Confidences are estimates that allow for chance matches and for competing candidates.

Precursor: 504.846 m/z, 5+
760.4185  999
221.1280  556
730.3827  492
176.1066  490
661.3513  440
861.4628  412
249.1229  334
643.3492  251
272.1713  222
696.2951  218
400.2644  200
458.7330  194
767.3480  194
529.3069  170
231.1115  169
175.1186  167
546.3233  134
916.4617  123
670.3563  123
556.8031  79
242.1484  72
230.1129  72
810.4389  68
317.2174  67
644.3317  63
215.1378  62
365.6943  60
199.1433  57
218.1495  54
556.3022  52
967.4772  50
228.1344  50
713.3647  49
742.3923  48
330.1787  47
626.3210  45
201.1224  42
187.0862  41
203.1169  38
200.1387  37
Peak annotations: y6 at 730.3827; y5 at 643.3492; y2 at 272.1713; y3 at 400.2644; y7++ at 458.7330; y4 at 529.3069; y1 at 175.1186; y7 at 916.4617; a2 at 215.1378; y6++ at 365.6943; y5-NH3 at 626.3210
Candidate peptides:
1. IEGHKEIHC(+57.02)SENGLWSNEKPR, 90%
Modifications: carbamidomethylation on C9 | Matched intensity: 28% | Bond coverage: 7 of 20 | Order taken from the database: I1-L14
Probably mixed in: FTVDTQVAK (2+, m/z 504.77): y2 at 218.1495; b2 at 249.1229; y3 at 317.2174; y5 at 546.3233; y6 at 661.3513; y7 at 760.4185; y8 at 861.4628

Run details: Digestion: trypsin. The data come from Q Exactive Plus.